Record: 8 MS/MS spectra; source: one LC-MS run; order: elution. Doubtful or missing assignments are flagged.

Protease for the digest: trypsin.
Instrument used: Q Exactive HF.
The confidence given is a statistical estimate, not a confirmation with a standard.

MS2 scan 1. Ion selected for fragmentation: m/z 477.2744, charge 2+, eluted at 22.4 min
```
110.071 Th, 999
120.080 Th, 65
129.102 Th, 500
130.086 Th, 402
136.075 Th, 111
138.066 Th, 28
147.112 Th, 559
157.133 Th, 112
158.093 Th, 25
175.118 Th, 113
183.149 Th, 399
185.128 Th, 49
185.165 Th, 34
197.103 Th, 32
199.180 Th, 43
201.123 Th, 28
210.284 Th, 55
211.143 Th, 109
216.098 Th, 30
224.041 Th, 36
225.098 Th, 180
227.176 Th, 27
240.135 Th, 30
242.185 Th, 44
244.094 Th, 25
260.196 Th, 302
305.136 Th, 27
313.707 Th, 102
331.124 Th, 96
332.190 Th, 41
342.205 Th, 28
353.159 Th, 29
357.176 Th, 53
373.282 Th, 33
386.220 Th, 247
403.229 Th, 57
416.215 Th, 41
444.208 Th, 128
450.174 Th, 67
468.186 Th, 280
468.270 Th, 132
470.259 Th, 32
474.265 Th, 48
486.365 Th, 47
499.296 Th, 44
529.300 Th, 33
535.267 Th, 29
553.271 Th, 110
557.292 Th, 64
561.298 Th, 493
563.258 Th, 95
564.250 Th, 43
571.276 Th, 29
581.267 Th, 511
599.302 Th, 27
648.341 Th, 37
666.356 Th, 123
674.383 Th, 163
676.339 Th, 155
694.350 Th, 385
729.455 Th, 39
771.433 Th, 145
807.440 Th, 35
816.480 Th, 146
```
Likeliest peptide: HSQDLIIK - 99%
Marked peaks:
```
110.071 Th, 999 [imm. H]
120.080 Th, 65 [unknown]
129.102 Th, 500 [y1-H2O]
130.086 Th, 402 [y1-NH3]
136.075 Th, 111 [unknown]
138.066 Th, 28 [unknown]
147.112 Th, 559 [y1]
157.133 Th, 112 [unknown]
158.093 Th, 25 [unknown]
175.118 Th, 113 [unknown]
183.149 Th, 399 [unknown]
185.128 Th, 49 [unknown]
185.165 Th, 34 [unknown]
197.103 Th, 32 [a2]
199.180 Th, 43 [int(LI-CO)]
201.123 Th, 28 [unknown]
210.284 Th, 55 [unknown]
211.143 Th, 109 [unknown]
216.098 Th, 30 [int(SQ)]
224.041 Th, 36 [unknown]
225.098 Th, 180 [b2]
227.176 Th, 27 [int(LI)]
240.135 Th, 30 [unknown]
242.185 Th, 44 [y2-H2O]
244.094 Th, 25 [int(QD)]
260.196 Th, 302 [y2]
305.136 Th, 27 [unknown]
313.707 Th, 102 [unknown]
331.124 Th, 96 [int(SQD)]
332.190 Th, 41 [unknown]
342.205 Th, 28 [int(DLI)]
353.159 Th, 29 [b3]
357.176 Th, 53 [int(QDL)]
373.282 Th, 33 [y3]
386.220 Th, 247 [unknown]
403.229 Th, 57 [unknown]
416.215 Th, 41 [unknown]
444.208 Th, 128 [int(SQDL)]
450.174 Th, 67 [b4-H2O]
468.186 Th, 280 [b4]
468.270 Th, 132 [precursor-H2O²⁺]
470.259 Th, 32 [int(QDLI)]
474.265 Th, 48 [unknown]
486.365 Th, 47 [y4]
499.296 Th, 44 [unknown]
529.300 Th, 33 [unknown]
535.267 Th, 29 [unknown]
553.271 Th, 110 [a5]
557.292 Th, 64 [unknown]
561.298 Th, 493 [unknown]
563.258 Th, 95 [b5-H2O]
564.250 Th, 43 [b5-NH3]
571.276 Th, 29 [unknown]
581.267 Th, 511 [b5]
599.302 Th, 27 [unknown]
648.341 Th, 37 [unknown]
666.356 Th, 123 [a6]
674.383 Th, 163 [unknown]
676.339 Th, 155 [b6-H2O]
694.350 Th, 385 [b6]
729.455 Th, 39 [y6]
771.433 Th, 145 [unknown]
807.440 Th, 35 [b7]
816.480 Th, 146 [y7]
```

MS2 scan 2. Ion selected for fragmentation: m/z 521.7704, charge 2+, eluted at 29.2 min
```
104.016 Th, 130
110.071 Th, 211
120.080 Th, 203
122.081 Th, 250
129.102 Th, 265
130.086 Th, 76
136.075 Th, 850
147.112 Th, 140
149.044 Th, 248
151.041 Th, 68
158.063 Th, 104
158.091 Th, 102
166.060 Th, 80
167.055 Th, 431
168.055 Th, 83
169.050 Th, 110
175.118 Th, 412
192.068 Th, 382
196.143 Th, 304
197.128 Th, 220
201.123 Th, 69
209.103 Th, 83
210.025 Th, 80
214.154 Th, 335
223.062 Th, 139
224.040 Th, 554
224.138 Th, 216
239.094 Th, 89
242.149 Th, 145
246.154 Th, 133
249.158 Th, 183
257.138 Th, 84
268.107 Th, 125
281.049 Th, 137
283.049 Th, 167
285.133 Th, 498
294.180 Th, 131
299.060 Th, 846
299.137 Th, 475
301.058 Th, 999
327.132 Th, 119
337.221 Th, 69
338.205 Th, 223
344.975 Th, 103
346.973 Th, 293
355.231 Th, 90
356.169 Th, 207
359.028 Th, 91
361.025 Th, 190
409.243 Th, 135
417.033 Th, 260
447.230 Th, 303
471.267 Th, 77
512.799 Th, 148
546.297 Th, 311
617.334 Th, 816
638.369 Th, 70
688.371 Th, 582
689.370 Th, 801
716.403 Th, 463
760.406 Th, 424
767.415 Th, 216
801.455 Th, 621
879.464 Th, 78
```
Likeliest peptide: YYVGSLNAR - 98%
Marked peaks:
```
104.016 Th, 130 [unknown]
110.071 Th, 211 [unknown]
120.080 Th, 203 [unknown]
122.081 Th, 250 [unknown]
129.102 Th, 265 [unknown]
130.086 Th, 76 [unknown]
136.075 Th, 850 [imm. Y]
147.112 Th, 140 [unknown]
149.044 Th, 248 [unknown]
151.041 Th, 68 [unknown]
158.063 Th, 104 [unknown]
158.091 Th, 102 [y1-NH3]
166.060 Th, 80 [unknown]
167.055 Th, 431 [unknown]
168.055 Th, 83 [unknown]
169.050 Th, 110 [unknown]
175.118 Th, 412 [y1]
192.068 Th, 382 [unknown]
196.143 Th, 304 [unknown]
197.128 Th, 220 [unknown]
201.123 Th, 69 [unknown]
209.103 Th, 83 [unknown]
210.025 Th, 80 [unknown]
214.154 Th, 335 [unknown]
223.062 Th, 139 [unknown]
224.040 Th, 554 [unknown]
224.138 Th, 216 [unknown]
239.094 Th, 89 [unknown]
242.149 Th, 145 [unknown]
246.154 Th, 133 [y2]
249.158 Th, 183 [unknown]
257.138 Th, 84 [unknown]
268.107 Th, 125 [unknown]
281.049 Th, 137 [unknown]
283.049 Th, 167 [unknown]
285.133 Th, 498 [unknown]
294.180 Th, 131 [unknown]
299.060 Th, 846 [unknown]
299.137 Th, 475 [a2]
301.058 Th, 999 [unknown]
327.132 Th, 119 [b2]
337.221 Th, 69 [unknown]
338.205 Th, 223 [unknown]
344.975 Th, 103 [unknown]
346.973 Th, 293 [unknown]
355.231 Th, 90 [unknown]
356.169 Th, 207 [unknown]
359.028 Th, 91 [unknown]
361.025 Th, 190 [unknown]
409.243 Th, 135 [unknown]
417.033 Th, 260 [unknown]
447.230 Th, 303 [unknown]
471.267 Th, 77 [unknown]
512.799 Th, 148 [unknown]
546.297 Th, 311 [unknown]
617.334 Th, 816 [y6]
638.369 Th, 70 [unknown]
688.371 Th, 582 [unknown]
689.370 Th, 801 [unknown]
716.403 Th, 463 [y7]
760.406 Th, 424 [unknown]
767.415 Th, 216 [unknown]
801.455 Th, 621 [unknown]
879.464 Th, 78 [y8]
```
Probable co-eluting peptide: QLLAAVGQSR (2+), giving 242.149: b2 | 355.231: b3 | 447.230: y4 | 546.297: y5 | 688.371: y7 | 801.455: y8

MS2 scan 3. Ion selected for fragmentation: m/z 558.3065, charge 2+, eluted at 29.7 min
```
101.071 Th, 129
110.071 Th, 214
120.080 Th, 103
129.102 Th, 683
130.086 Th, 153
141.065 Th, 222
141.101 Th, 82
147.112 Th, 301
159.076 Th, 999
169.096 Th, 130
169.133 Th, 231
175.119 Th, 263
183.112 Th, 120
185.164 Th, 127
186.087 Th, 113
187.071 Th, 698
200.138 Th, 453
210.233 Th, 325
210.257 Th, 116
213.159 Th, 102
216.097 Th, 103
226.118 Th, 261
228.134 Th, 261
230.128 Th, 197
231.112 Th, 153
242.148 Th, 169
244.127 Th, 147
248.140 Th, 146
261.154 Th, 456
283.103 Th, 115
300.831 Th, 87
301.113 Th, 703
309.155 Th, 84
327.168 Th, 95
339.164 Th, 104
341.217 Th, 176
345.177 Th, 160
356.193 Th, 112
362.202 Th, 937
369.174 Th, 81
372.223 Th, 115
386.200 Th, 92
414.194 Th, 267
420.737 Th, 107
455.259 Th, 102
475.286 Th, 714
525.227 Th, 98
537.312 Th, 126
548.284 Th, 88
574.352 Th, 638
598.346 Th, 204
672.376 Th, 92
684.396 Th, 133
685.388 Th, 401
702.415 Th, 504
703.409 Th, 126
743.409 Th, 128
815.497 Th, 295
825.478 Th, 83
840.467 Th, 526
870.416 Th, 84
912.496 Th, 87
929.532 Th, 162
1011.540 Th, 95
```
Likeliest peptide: DANLQVITNK - 99%
Marked peaks:
```
101.071 Th, 129 [imm. Q]
110.071 Th, 214 [unknown]
120.080 Th, 103 [unknown]
129.102 Th, 683 [y1-H2O]
130.086 Th, 153 [y1-NH3]
141.065 Th, 222 [unknown]
141.101 Th, 82 [unknown]
147.112 Th, 301 [y1]
159.076 Th, 999 [a2]
169.096 Th, 130 [unknown]
169.133 Th, 231 [unknown]
175.119 Th, 263 [unknown]
183.112 Th, 120 [unknown]
185.164 Th, 127 [int(VI-CO)]
186.087 Th, 113 [int(AN)]
187.071 Th, 698 [b2]
200.138 Th, 453 [int(NL-CO)]
210.233 Th, 325 [unknown]
210.257 Th, 116 [unknown]
213.159 Th, 102 [int(VI)]
216.097 Th, 103 [int(TN)]
226.118 Th, 261 [unknown]
228.134 Th, 261 [int(NL)]
230.128 Th, 197 [unknown]
231.112 Th, 153 [unknown]
242.148 Th, 169 [int(LQ)]
244.127 Th, 147 [y2-NH3]
248.140 Th, 146 [unknown]
261.154 Th, 456 [y2]
283.103 Th, 115 [b3-H2O]
300.831 Th, 87 [unknown]
301.113 Th, 703 [b3]
309.155 Th, 84 [unknown]
327.168 Th, 95 [unknown]
339.164 Th, 104 [unknown]
341.217 Th, 176 [int(LQV)]
345.177 Th, 160 [y3-NH3]
356.193 Th, 112 [int(NLQ)]
362.202 Th, 937 [y3]
369.174 Th, 81 [unknown]
372.223 Th, 115 [unknown]
386.200 Th, 92 [a4]
414.194 Th, 267 [b4]
420.737 Th, 107 [unknown]
455.259 Th, 102 [int(NLQV)]
475.286 Th, 714 [y4]
525.227 Th, 98 [b5-NH3]
537.312 Th, 126 [unknown]
548.284 Th, 88 [unknown]
574.352 Th, 638 [y5]
598.346 Th, 204 [unknown]
672.376 Th, 92 [unknown]
684.396 Th, 133 [y6-H2O]
685.388 Th, 401 [y6-NH3]
702.415 Th, 504 [y6]
703.409 Th, 126 [unknown]
743.409 Th, 128 [unknown]
815.497 Th, 295 [y7]
825.478 Th, 83 [unknown]
840.467 Th, 526 [unknown]
870.416 Th, 84 [unknown]
912.496 Th, 87 [unknown]
929.532 Th, 162 [y8]
1011.540 Th, 95 [unknown]
```

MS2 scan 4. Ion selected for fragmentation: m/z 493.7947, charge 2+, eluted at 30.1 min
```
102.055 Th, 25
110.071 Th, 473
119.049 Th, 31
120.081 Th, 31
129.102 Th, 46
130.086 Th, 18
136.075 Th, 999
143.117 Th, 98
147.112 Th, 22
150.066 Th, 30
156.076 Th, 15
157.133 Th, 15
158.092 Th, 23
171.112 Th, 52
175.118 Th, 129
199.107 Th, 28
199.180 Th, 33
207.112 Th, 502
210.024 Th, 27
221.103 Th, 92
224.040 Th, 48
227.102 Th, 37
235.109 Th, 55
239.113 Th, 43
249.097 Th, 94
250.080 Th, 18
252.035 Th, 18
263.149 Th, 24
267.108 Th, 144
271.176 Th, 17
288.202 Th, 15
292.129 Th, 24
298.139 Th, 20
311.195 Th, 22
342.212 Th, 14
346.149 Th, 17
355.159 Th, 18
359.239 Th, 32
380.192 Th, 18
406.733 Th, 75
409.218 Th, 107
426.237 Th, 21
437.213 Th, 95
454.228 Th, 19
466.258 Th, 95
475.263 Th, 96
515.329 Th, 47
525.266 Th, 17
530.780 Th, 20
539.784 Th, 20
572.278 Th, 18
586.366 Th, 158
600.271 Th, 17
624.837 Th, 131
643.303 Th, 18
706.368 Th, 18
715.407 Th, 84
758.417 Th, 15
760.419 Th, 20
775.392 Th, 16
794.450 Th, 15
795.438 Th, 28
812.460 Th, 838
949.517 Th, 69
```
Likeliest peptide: no confident match

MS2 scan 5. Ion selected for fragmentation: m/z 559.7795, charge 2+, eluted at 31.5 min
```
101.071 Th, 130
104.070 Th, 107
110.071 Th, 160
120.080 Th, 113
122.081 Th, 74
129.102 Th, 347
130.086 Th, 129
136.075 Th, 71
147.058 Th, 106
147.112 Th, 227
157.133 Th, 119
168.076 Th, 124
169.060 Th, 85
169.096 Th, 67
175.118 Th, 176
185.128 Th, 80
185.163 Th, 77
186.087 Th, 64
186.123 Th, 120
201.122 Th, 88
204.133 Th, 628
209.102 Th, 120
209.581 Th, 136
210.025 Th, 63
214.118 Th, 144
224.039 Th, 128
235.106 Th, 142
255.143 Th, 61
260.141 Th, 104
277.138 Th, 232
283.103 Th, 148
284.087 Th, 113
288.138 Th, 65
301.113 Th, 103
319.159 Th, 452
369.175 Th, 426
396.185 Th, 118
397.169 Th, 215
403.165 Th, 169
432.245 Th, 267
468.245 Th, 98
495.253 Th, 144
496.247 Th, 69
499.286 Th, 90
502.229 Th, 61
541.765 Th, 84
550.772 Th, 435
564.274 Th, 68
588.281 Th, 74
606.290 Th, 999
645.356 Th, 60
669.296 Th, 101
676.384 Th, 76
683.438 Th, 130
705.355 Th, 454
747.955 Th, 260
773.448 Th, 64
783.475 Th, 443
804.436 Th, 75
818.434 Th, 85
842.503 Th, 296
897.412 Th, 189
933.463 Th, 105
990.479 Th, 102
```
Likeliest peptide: QGDLVC[+71.0371]LDGK - 90%
Marked peaks:
```
101.071 Th, 130 [a1]
104.070 Th, 107 [unknown]
110.071 Th, 160 [unknown]
120.080 Th, 113 [unknown]
122.081 Th, 74 [unknown]
129.102 Th, 347 [y1-H2O]
130.086 Th, 129 [y1-NH3]
136.075 Th, 71 [unknown]
147.058 Th, 106 [unknown]
147.112 Th, 227 [y1]
157.133 Th, 119 [unknown]
168.076 Th, 124 [b2-H2O]
169.060 Th, 85 [b2-NH3]
169.096 Th, 67 [unknown]
175.118 Th, 176 [unknown]
185.128 Th, 80 [unknown]
185.163 Th, 77 [unknown]
186.087 Th, 64 [b2]
186.123 Th, 120 [y2-H2O]
201.122 Th, 88 [unknown]
204.133 Th, 628 [y2]
209.102 Th, 120 [unknown]
209.581 Th, 136 [unknown]
210.025 Th, 63 [unknown]
214.118 Th, 144 [unknown]
224.039 Th, 128 [unknown]
235.106 Th, 142 [unknown]
255.143 Th, 61 [unknown]
260.141 Th, 104 [int(C[+71.0371]L-CO)]
277.138 Th, 232 [unknown]
283.103 Th, 148 [b3-H2O]
284.087 Th, 113 [b3-NH3]
288.138 Th, 65 [int(C[+71.0371]L)]
301.113 Th, 103 [b3]
319.159 Th, 452 [y3]
369.175 Th, 426 [unknown]
396.185 Th, 118 [b4-H2O]
397.169 Th, 215 [b4-NH3]
403.165 Th, 169 [int(C[+71.0371]LD)]
432.245 Th, 267 [y4]
468.245 Th, 98 [unknown]
495.253 Th, 144 [b5-H2O]
496.247 Th, 69 [b5-NH3]
499.286 Th, 90 [unknown]
502.229 Th, 61 [int(DLVC[+71.0371])]
541.765 Th, 84 [unknown]
550.772 Th, 435 [precursor-H2O²⁺]
564.274 Th, 68 [unknown]
588.281 Th, 74 [y5-H2O]
606.290 Th, 999 [y5]
645.356 Th, 60 [unknown]
669.296 Th, 101 [b6-H2O]
676.384 Th, 76 [unknown]
683.438 Th, 130 [unknown]
705.355 Th, 454 [y6]
747.955 Th, 260 [unknown]
773.448 Th, 64 [unknown]
783.475 Th, 443 [unknown]
804.436 Th, 75 [unknown]
818.434 Th, 85 [y7]
842.503 Th, 296 [unknown]
897.412 Th, 189 [b8-H2O]
933.463 Th, 105 [y8]
990.479 Th, 102 [y9]
```

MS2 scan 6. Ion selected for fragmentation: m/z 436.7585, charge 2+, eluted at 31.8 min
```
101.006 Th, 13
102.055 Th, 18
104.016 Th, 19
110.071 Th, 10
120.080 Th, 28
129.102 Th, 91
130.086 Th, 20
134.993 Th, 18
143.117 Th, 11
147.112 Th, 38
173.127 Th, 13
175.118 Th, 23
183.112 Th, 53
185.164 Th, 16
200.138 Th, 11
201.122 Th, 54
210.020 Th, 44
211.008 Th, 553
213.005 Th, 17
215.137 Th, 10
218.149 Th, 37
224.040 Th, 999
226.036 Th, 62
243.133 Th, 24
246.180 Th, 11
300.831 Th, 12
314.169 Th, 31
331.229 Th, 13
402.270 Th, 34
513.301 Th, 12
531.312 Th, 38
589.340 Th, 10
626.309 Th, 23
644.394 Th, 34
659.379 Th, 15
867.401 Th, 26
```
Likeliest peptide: EVLEALAK - 90%
Marked peaks:
```
101.006 Th, 13 [unknown]
102.055 Th, 18 [a1]
104.016 Th, 19 [unknown]
110.071 Th, 10 [unknown]
120.080 Th, 28 [unknown]
129.102 Th, 91 [y1-H2O]
130.086 Th, 20 [y1-NH3]
134.993 Th, 18 [unknown]
143.117 Th, 11 [unknown]
147.112 Th, 38 [y1]
173.127 Th, 13 [unknown]
175.118 Th, 23 [unknown]
183.112 Th, 53 [unknown]
185.164 Th, 16 [unknown]
200.138 Th, 11 [y2-H2O]
201.122 Th, 54 [a2]
210.020 Th, 44 [unknown]
211.008 Th, 553 [unknown]
213.005 Th, 17 [unknown]
215.137 Th, 10 [unknown]
218.149 Th, 37 [y2]
224.040 Th, 999 [unknown]
226.036 Th, 62 [unknown]
243.133 Th, 24 [unknown]
246.180 Th, 11 [unknown]
300.831 Th, 12 [unknown]
314.169 Th, 31 [unknown]
331.229 Th, 13 [y3]
402.270 Th, 34 [y4]
513.301 Th, 12 [y5-H2O]
531.312 Th, 38 [y5]
589.340 Th, 10 [unknown]
626.309 Th, 23 [unknown]
644.394 Th, 34 [y6]
659.379 Th, 15 [unknown]
867.401 Th, 26 [unknown]
```

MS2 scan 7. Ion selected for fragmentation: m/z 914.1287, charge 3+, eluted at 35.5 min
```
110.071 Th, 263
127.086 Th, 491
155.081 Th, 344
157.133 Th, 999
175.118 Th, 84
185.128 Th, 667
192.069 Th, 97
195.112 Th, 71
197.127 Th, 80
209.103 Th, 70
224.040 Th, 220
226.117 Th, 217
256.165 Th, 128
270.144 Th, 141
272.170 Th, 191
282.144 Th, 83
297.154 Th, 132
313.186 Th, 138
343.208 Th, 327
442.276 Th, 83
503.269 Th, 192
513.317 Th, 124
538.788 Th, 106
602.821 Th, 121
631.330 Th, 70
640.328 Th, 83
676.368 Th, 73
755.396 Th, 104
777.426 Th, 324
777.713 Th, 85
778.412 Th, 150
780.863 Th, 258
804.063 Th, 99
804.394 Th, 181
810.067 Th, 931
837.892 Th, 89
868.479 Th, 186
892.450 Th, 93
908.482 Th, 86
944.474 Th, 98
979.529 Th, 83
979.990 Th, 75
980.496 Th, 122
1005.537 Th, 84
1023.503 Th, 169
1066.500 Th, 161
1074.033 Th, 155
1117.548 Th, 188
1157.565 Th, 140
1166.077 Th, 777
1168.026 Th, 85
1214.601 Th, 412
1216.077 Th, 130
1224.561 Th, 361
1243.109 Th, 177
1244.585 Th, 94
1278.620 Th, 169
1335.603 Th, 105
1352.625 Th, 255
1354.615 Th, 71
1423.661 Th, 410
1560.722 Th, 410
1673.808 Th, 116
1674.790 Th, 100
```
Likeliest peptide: AIAGPPSTSATLIHAQGTC[+71.0371]DTYAVAPR - 90%
Marked peaks:
```
110.071 Th, 263 [imm. H]
127.086 Th, 491 [int(GP-CO)]
155.081 Th, 344 [int(GP)]
157.133 Th, 999 [a2]
175.118 Th, 84 [y1]
185.128 Th, 667 [b2]
192.069 Th, 97 [unknown]
195.112 Th, 71 [int(PP)]
197.127 Th, 80 [unknown]
209.103 Th, 70 [int(HA)]
224.040 Th, 220 [unknown]
226.117 Th, 217 [int(AGP)]
256.165 Th, 128 [b3]
270.144 Th, 141 [unknown]
272.170 Th, 191 [y2]
282.144 Th, 83 [int(PPS)]
297.154 Th, 132 [unknown]
313.186 Th, 138 [b4]
343.208 Th, 327 [y3]
442.276 Th, 83 [y4]
503.269 Th, 192 [unknown]
513.317 Th, 124 [y5]
538.788 Th, 106 [unknown]
602.821 Th, 121 [unknown]
631.330 Th, 70 [unknown]
640.328 Th, 83 [unknown]
676.368 Th, 73 [y6]
755.396 Th, 104 [unknown]
777.426 Th, 324 [y7]
777.713 Th, 85 [unknown]
778.412 Th, 150 [b17-H2O²⁺]
780.863 Th, 258 [y14²⁺]
804.063 Th, 99 [unknown]
804.394 Th, 181 [unknown]
810.067 Th, 931 [unknown]
837.892 Th, 89 [unknown]
868.479 Th, 186 [unknown]
892.450 Th, 93 [y8]
908.482 Th, 86 [unknown]
944.474 Th, 98 [y17²⁺]
979.529 Th, 83 [unknown]
979.990 Th, 75 [y18²⁺]
980.496 Th, 122 [y18²⁺ isotope]
1005.537 Th, 84 [unknown]
1023.503 Th, 169 [y19²⁺]
1066.500 Th, 161 [y9]
1074.033 Th, 155 [y20²⁺]
1117.548 Th, 188 [y21²⁺]
1157.565 Th, 140 [y22-NH3²⁺]
1166.077 Th, 777 [y22²⁺]
1168.026 Th, 85 [unknown]
1214.601 Th, 412 [y23²⁺]
1216.077 Th, 130 [unknown]
1224.561 Th, 361 [y11]
1243.109 Th, 177 [y24²⁺]
1244.585 Th, 94 [unknown]
1278.620 Th, 169 [y25²⁺]
1335.603 Th, 105 [y12-NH3]
1352.625 Th, 255 [y12]
1354.615 Th, 71 [unknown]
1423.661 Th, 410 [y13]
1560.722 Th, 410 [y14]
1673.808 Th, 116 [y15]
1674.790 Th, 100 [unknown]
```

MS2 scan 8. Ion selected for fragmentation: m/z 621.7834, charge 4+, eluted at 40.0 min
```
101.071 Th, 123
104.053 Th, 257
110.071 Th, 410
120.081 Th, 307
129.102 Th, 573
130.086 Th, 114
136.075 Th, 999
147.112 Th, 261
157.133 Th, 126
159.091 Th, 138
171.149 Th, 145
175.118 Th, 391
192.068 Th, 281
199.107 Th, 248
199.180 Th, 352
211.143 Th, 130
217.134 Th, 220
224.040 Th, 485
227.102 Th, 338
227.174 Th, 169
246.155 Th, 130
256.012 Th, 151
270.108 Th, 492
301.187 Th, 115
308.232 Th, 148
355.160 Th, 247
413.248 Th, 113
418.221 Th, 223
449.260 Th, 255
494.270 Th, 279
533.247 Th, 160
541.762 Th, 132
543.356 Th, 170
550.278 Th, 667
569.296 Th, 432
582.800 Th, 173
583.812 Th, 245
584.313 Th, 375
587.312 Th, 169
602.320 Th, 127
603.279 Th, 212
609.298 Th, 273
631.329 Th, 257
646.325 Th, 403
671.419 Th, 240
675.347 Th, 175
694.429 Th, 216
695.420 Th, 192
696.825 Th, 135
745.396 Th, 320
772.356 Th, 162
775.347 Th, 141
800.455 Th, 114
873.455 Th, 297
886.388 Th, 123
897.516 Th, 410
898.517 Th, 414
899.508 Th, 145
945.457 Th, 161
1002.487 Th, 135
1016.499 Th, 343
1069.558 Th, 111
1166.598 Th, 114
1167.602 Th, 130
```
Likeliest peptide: NDDGRGDESNYPFTLHIDYQK - 60% or another sequence or form - 40%
Marked peaks:
```
101.071 Th, 123 [imm. Q]
104.053 Th, 257 [unknown]
110.071 Th, 410 [imm. H]
120.081 Th, 307 [imm. F]
129.102 Th, 573 [y1-H2O]
130.086 Th, 114 [y1-NH3]
136.075 Th, 999 [imm. Y]
147.112 Th, 261 [y1]
157.133 Th, 126 [unknown]
159.091 Th, 138 [unknown]
171.149 Th, 145 [unknown]
175.118 Th, 391 [unknown]
192.068 Th, 281 [unknown]
199.107 Th, 248 [unknown]
199.180 Th, 352 [unknown]
211.143 Th, 130 [unknown]
217.134 Th, 220 [unknown]
224.040 Th, 485 [unknown]
227.102 Th, 338 [unknown]
227.174 Th, 169 [unknown]
246.155 Th, 130 [unknown]
256.012 Th, 151 [unknown]
270.108 Th, 492 [unknown]
301.187 Th, 115 [unknown]
308.232 Th, 148 [unknown]
355.160 Th, 247 [unknown]
413.248 Th, 113 [unknown]
418.221 Th, 223 [unknown]
449.260 Th, 255 [unknown]
494.270 Th, 279 [unknown]
533.247 Th, 160 [unknown]
541.762 Th, 132 [unknown]
543.356 Th, 170 [unknown]
550.278 Th, 667 [unknown]
569.296 Th, 432 [unknown]
582.800 Th, 173 [y9²⁺]
583.812 Th, 245 [unknown]
584.313 Th, 375 [unknown]
587.312 Th, 169 [unknown]
602.320 Th, 127 [unknown]
603.279 Th, 212 [unknown]
609.298 Th, 273 [unknown]
631.329 Th, 257 [y10²⁺]
646.325 Th, 403 [unknown]
671.419 Th, 240 [unknown]
675.347 Th, 175 [unknown]
694.429 Th, 216 [unknown]
695.420 Th, 192 [unknown]
696.825 Th, 135 [unknown]
745.396 Th, 320 [unknown]
772.356 Th, 162 [unknown]
775.347 Th, 141 [unknown]
800.455 Th, 114 [unknown]
873.455 Th, 297 [unknown]
886.388 Th, 123 [unknown]
897.516 Th, 410 [unknown]
898.517 Th, 414 [unknown]
899.508 Th, 145 [unknown]
945.457 Th, 161 [unknown]
1002.487 Th, 135 [unknown]
1016.499 Th, 343 [unknown]
1069.558 Th, 111 [unknown]
1166.598 Th, 114 [unknown]
1167.602 Th, 130 [unknown]
```
Probable co-eluting peptide: GSPEQVIDGWR (2+), giving 175.118: y1 | 418.221: y3 | 533.247: y4 | 745.396: y6 | 873.455: y7